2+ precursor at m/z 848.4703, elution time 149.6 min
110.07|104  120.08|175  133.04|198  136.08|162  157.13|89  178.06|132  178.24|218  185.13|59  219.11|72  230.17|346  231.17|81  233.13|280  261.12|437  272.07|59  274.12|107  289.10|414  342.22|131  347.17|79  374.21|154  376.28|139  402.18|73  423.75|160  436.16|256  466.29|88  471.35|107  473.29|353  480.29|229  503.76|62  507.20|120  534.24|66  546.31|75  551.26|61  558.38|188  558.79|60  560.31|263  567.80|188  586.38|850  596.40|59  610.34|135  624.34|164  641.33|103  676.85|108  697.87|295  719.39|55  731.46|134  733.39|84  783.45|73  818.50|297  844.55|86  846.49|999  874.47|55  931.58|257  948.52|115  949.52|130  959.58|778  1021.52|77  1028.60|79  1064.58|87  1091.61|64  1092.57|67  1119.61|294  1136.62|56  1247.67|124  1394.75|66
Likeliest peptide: DK(tmt)LPYIC(cam)QFAIV
Chance of being right: 0.98
Formula: C77[13C]4H127N16[15N]O20S
Theoretical neutral mass: 1694.9269 Da
Precursor error: -0.5 ppm
Matched intensity: 75%
Protein's organism: Felis catus
Neutral mass: 1694.926 Da
Matched peaks:
y2: 231.17
b2: 473.29
b3: 586.38
b5: 846.49
b6: 959.58
b6²⁺: 480.29
b7: 1119.61
b7²⁺: 560.31
b8: 1247.67
b8²⁺: 624.34
b9²⁺: 697.87
b10²⁺: 733.39
a3: 558.38
a5: 818.50
a6: 931.58
a7: 1091.61
int(AI-CO): 157.13
int(AI): 185.13
int(FA): 219.11
int(PY-CO): 233.13
int(PY): 261.12
int(IC(cam)): 274.12
int(C(cam)Q): 289.10
int(QFA): 347.17
int(LPY): 374.21
int(IC(cam)Q): 402.18
int(C(cam)QF): 436.16
int(K(tmt)L): 471.35
int(C(cam)QFA): 507.20
int(PYIC(cam)): 534.24
int(K(tmt)LPY): 731.46
immonium F: 120.08
immonium C(cam): 133.04
immonium Y: 136.08
whole tag: 230.17

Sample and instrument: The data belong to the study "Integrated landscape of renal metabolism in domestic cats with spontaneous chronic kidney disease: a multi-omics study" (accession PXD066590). Sample species: Felis catus. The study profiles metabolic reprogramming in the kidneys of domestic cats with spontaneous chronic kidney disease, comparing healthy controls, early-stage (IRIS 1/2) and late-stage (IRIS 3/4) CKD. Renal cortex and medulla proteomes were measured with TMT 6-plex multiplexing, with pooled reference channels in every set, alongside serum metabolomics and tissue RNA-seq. Conditions of this sample: material: kidney medulla. The proteins had been digested by trypsin. The instrument in this experiment was Orbitrap Fusion Lumos.